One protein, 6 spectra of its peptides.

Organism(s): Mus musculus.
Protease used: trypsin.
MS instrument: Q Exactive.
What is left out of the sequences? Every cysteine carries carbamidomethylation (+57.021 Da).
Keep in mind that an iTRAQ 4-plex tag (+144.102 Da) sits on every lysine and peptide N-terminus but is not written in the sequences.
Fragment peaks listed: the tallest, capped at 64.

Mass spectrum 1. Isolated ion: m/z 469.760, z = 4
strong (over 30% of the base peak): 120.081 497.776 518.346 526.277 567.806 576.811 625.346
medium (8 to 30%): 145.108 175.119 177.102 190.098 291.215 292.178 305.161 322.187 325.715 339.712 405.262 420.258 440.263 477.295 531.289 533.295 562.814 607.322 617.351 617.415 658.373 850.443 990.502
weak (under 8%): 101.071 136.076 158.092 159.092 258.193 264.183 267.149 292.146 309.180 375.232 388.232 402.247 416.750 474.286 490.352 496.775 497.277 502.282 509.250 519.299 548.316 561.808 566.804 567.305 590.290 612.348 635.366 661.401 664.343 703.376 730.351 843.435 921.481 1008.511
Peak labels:
y1 +R 175.12
y2 +F 322.19
y4 +GF 526.28
y5 +V 625.35
b1 +F 292.18
b2 +I 405.26
b4 +SD 607.32
b5++ +K 440.26
b6++ +D 497.78
b7++ +A 533.30
b8++ +S 576.81
y1-NH3 158.09
y2-NH3 305.16
y4-NH3 509.25
b3-H2O 474.29
b8-H2O++ 567.81
a1 264.18
internal-DK 388.23
internal-SDKD 590.29
Imm-F 120.08
intact tag 145.11
Possible sequences:
- FISDKDASVVGFFR	0.99

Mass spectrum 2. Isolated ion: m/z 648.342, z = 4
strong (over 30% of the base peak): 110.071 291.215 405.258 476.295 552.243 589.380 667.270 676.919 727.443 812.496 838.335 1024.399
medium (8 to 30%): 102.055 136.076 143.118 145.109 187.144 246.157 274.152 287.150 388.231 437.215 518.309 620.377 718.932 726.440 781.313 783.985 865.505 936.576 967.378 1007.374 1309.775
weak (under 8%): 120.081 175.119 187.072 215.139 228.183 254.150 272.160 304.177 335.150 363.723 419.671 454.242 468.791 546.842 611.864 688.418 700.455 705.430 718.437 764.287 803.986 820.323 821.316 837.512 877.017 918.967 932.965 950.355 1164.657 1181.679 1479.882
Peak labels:
y1 +K 291.22
y2 +N 405.26
y3 +A 476.30
y4 +L 589.38
y5 +H 726.44
y5++ 363.72
y7 +PL 936.58
y7++ 468.79
y8++ +R 546.84
y9++ +F 620.38
y10++ +I 676.92
y11++ +T 727.44
y12++ +I 783.99
y13++ +G 812.50
y14++ +E 877.02
b1 +E 274.15
b2 +Y 437.22
b3 +D 552.24
b4 +D 667.27
b5 +N 781.31
b6 +G 838.34
b7 +E 967.38
b8 +G 1024.40
b15++ 932.97
y2-NH3 388.23
y9-NH3++ 611.86
y11-H2O++ 718.44
y11-NH3++ 718.93
y13-NH3++ 803.99
b5-NH3 764.29
b6-H2O 820.32
b6-NH3 821.32
b7-NH3 950.36
b8-NH3 1007.37
a1 246.16
internal-GE 187.07
internal-IT-CO 187.14
internal-IT 215.14
internal-GIT-H2O 254.15
internal-GIT 272.16
internal-FR 304.18
internal-TIFR 518.31
Imm-E 102.06
Imm-H 110.07
Imm-F 120.08
Imm-Y 136.08
intact tag 145.11
Possible sequences:
- EYDDNGEGITIFRPLHLANK	0.99

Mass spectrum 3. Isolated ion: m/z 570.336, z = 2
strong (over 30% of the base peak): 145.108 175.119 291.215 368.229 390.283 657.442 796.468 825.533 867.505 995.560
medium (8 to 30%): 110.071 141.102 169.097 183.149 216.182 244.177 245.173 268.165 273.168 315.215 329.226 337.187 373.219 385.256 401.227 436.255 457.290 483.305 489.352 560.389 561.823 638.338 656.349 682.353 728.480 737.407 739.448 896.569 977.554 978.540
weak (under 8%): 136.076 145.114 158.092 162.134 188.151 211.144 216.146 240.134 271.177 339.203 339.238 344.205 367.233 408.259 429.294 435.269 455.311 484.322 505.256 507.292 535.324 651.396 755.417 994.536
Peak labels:
y1 +R 175.12
y3 +PL 385.26
y4 +V 484.32
y7 +PAS 739.45
y8 +G 796.47
y9 +A 867.51
b1 +Q 273.17
b2 +A 344.21
b3 +G 401.23
b6 +PAS 656.35
b7 +V 755.42
y1-NH3 158.09
y2-NH3 271.18
y3-NH3 368.23
b6-H2O 638.34
b7-H2O 737.41
a1 245.17
precursor-NH3++ 561.82
intact tag 145.11
Possible sequences:
- QAGPASVPLR	0.99

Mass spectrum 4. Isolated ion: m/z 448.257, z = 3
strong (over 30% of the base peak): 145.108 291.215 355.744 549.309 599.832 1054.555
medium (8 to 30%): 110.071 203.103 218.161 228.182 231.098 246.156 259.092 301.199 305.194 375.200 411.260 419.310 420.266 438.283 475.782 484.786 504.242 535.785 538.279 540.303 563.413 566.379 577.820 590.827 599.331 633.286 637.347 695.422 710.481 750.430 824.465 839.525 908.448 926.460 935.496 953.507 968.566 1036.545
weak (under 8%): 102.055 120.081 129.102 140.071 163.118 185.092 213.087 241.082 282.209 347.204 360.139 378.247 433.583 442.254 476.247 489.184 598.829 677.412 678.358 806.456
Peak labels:
y1 +K 291.22
y2 +K 563.41
y2++ 282.21
y3 +F 710.48
y3++ 355.74
y4 +E 839.53
y4++ 420.27
y5 +E 968.57
y5++ 484.79
y6++ +E 549.31
b1 +T 246.16
b2 +E 375.20
b3 +E 504.24
b4 +E 633.29
y4-H2O++ 411.26
y5-H2O++ 475.78
y6-H2O++ 540.30
a1 218.16
a2 347.20
a3 476.25
precursor-H2O+++ 442.25
internal-EE-CO 231.10
internal-EE-H2O 241.08
internal-EE 259.09
internal-EEFK 678.36
Imm-E 102.06
Imm-F 120.08
intact tag 145.11
Possible sequences:
- TEEEFKK	0.99

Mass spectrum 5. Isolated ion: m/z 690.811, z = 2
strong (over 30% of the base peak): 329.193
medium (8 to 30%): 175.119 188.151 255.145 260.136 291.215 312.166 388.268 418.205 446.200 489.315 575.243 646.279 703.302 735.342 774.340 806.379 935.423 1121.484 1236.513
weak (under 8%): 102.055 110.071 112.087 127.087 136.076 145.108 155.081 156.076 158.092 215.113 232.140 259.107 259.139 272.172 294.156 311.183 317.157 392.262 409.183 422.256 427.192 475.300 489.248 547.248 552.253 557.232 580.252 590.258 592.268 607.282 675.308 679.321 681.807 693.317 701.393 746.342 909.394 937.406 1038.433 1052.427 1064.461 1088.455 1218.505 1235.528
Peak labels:
y1 +R 175.12
y2 +P 272.17
y3 +G 329.19
y5 +YD 607.28
y7 +GA 735.34
y8 +A 806.38
y9 +E 935.42
y10 +E 1064.46
y11 +G 1121.48
b1 +D 260.14
b2 +G 317.16
b3 +E 446.20
b4 +E 575.24
b5 +A 646.28
b6 +G 703.30
b7 +A 774.34
b8 +Y 937.41
b9 +D 1052.43
y1-NH3 158.09
y2-NH3 255.15
y3-H2O 311.18
y3-NH3 312.17
y4-NH3 427.19
y5-NH3 590.26
b4-H2O 557.23
a1 232.14
a3 418.21
a4 547.25
a6 675.31
a7 746.34
precursor-H2O++ 681.81
internal-GP-CO 127.09
internal-GP 155.08
Imm-E 102.06
Imm-R-NH3 112.09
Imm-Y 136.08
intact tag 145.11
Possible sequences:
- DGEEAGAYDGPR	0.99

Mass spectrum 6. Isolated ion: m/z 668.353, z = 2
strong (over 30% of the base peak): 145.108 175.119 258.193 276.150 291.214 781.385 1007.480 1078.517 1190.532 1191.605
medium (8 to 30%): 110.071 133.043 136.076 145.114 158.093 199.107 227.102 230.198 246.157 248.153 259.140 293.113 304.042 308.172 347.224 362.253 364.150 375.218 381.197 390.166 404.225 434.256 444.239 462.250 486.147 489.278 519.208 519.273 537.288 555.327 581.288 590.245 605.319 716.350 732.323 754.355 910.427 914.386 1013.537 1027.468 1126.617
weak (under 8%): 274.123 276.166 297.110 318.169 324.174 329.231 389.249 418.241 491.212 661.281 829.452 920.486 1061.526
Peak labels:
y1 +R 175.12
y2 +T 276.17
y4 +AA 418.24
y5 +A 489.28
y7 +YE 781.39
y8 +E 910.43
y9 +P 1007.48
y10 +A 1078.52
b1 +L 258.19
b2 +A 329.23
b4 +PE 555.33
y1-NH3 158.09
y2-NH3 259.14
a1 230.20
internal-YEA 364.15
internal-PEY 390.17
internal-PEYE 519.21
internal-PEYEA 590.25
internal-PEYEAA 661.28
Imm-Y 136.08
intact tag 145.11
Possible sequences:
- LAPEYEAAATR	0.99

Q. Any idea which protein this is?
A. Protein disulfide-isomerase A3 (Pdia3, P27773).

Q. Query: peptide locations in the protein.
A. LAPEYEAAATR (63-73), DGEEAGAYDGPR (108-119), QAGPASVPLR (131-140), TEEEFKK (141-147), FISDKDASVVGFFR (148-161), EYDDNGEGITIFRPLHLANK (195-214).

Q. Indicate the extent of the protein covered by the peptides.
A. In residues: 74 of 505, or 15%.